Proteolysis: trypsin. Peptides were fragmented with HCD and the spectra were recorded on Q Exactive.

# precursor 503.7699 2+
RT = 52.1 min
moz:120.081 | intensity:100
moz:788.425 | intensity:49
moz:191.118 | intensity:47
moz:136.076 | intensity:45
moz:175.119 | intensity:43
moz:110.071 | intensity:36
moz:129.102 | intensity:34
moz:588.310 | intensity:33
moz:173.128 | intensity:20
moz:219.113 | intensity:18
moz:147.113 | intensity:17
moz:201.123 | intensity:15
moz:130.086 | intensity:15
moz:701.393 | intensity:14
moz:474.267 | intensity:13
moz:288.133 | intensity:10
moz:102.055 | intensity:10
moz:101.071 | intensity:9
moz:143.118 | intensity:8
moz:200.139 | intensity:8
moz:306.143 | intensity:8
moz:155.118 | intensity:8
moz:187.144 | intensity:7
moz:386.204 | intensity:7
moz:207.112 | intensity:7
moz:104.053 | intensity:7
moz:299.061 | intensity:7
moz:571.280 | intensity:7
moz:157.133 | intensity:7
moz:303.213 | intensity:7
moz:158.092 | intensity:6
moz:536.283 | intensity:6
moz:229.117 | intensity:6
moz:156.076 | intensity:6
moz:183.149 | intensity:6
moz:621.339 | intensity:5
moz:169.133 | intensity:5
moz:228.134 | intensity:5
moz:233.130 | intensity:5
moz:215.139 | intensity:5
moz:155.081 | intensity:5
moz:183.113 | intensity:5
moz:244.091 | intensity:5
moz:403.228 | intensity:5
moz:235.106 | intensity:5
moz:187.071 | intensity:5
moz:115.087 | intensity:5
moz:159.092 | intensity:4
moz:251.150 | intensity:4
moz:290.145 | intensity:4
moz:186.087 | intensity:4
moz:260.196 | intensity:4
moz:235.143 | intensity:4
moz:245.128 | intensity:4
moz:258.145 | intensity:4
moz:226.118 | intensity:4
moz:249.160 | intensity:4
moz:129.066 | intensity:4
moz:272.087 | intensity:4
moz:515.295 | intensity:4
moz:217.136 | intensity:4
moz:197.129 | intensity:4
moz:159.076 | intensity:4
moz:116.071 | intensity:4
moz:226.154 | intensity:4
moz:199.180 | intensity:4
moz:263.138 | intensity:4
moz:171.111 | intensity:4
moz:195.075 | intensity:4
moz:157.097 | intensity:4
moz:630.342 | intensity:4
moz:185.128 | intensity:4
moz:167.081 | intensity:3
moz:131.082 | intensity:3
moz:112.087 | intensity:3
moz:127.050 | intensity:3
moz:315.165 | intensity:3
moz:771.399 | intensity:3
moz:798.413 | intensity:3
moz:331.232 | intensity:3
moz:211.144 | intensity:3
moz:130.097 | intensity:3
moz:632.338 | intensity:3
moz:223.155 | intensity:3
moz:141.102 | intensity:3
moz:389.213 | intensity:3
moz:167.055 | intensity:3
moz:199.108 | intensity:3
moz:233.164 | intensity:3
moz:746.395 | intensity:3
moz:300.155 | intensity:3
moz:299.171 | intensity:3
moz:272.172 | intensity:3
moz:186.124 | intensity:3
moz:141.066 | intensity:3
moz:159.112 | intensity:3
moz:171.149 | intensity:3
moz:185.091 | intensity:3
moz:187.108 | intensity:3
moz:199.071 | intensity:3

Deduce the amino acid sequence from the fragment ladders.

The precursor at m/z 503.7699 with charge 2+ has a neutral mass of 1005.525 Da.

Take water plus a proton (19.018) as the start and read the y series from the C-terminus:
y1 175.119: +156.101 = R
y2 290.145: +115.026 = D
y3 403.228: +113.083 = L/I
y4 474.267: +71.039 = A
y5 588.310: +114.043 = N
y6 701.393: +113.083 = L/I
y7 788.425: +87.032 = S
Gap from the last y ion to MH+: 218.11 = tentatively A + F, order unknown

b ladder, read from the N-terminal end, beginning with a proton (1.007):
b2 219.113: +218.106 = tentatively A + F, order unknown
b3 306.143: +87.030 = S

These singly charged ions give only part of the sequence: [218.106 Da]SLNALDR. L = Leu or Ile.

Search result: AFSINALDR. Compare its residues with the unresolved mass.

218.106: AF, 218.106 by calculation
Peptide mass: 1005.524 Da (calculated).

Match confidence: 0.99
Peak assignments: 112.087 is imm(R-NH3), 120.081 is imm(F), 157.133 is internal-AL-CO, 158.092 is y1-NH3, 173.128 is internal-SI-CO, 175.119 is y1, 183.113 is internal-SI-H2O, 185.128 is internal-AL, 186.087 is internal-NA, 191.118 is a2, 200.139 is internal-IN-CO, 201.123 is internal-SI, 207.112 is internal-FS-CO, 219.113 is b2, 228.134 is internal-IN, 229.117 is internal-LD, 235.106 is internal-FS, 288.133 is b3-H2O, 290.145 is y2, 299.171 is internal-INA, 300.155 is internal-ALD, 306.143 is b3, 315.165 is internal-SIN, 386.204 is y3-NH3, 403.228 is y3, 474.267 is y4, 571.280 is y5-NH3, 588.310 is y5, 701.393 is y6, 771.399 is y7-NH3, 788.425 is y7